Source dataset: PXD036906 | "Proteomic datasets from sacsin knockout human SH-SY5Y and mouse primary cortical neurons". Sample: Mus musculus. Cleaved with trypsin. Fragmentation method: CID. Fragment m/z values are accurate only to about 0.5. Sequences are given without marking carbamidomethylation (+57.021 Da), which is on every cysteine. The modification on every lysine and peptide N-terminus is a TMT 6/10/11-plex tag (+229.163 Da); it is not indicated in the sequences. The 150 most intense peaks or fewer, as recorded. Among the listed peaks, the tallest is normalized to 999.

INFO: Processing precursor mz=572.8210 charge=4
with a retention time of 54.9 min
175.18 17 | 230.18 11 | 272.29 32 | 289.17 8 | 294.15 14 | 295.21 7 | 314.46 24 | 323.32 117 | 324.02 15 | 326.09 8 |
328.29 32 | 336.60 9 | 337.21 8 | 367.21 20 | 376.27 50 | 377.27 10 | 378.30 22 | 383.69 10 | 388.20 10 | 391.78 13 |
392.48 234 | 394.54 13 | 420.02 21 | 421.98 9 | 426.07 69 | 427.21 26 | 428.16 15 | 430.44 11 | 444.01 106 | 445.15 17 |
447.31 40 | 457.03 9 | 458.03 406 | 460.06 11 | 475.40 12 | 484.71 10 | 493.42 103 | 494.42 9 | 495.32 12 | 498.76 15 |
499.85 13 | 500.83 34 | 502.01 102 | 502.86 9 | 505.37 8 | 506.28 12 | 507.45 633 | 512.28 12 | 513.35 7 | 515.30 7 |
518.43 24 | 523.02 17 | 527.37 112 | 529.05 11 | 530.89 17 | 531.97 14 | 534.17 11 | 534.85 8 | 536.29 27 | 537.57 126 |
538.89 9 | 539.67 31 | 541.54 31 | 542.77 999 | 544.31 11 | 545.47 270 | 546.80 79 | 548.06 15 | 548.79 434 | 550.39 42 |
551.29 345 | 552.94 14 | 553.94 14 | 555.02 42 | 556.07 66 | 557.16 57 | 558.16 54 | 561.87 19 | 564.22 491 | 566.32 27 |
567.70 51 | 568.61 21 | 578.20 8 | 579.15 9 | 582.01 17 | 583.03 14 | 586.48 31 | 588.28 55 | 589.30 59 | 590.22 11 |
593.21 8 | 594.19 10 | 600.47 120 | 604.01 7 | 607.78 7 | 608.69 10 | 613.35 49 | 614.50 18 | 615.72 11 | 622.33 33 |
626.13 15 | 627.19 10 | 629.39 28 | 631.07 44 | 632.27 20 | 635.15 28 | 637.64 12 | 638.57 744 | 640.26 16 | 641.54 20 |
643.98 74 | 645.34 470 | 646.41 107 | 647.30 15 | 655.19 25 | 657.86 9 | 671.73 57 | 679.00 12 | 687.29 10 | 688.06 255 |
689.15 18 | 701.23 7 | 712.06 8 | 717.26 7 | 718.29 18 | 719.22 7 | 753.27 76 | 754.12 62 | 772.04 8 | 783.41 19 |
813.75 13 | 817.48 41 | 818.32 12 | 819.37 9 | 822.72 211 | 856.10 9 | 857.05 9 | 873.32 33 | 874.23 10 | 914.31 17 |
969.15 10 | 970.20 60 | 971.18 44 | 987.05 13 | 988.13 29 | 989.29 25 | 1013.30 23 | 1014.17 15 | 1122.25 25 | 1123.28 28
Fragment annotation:
376.27  y1 +K
447.31  y2 +A
645.34  y4 +PT
323.32  y4^2
502.01  y5^2 +K
688.06  y8^2 +VWS
527.37  b2 +HC
392.48  b4^2 +QQ
458.03  b5^2 +M
507.45  b6^2 +V
600.47  b7^2 +W
643.98  b8^2 +S
822.72  b9^2 +K
545.47  y6^2 or y10^3
548.79  b9^3 or y3
638.57  y7^2 or b12^3
377.27  y1 isotope
646.41  y4 isotope
First choice: HCQQMVWSKPTAK - confident
PTMs: only the fixed ones | Calculated mass: 2287.2538 Da | Mass error: +0.5 ppm | Intensity explained: 48% | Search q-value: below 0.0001 | Source protein: Prosaposin (Psap, Q61207) | Order not shown by the fragments: H1-C2, P10-T11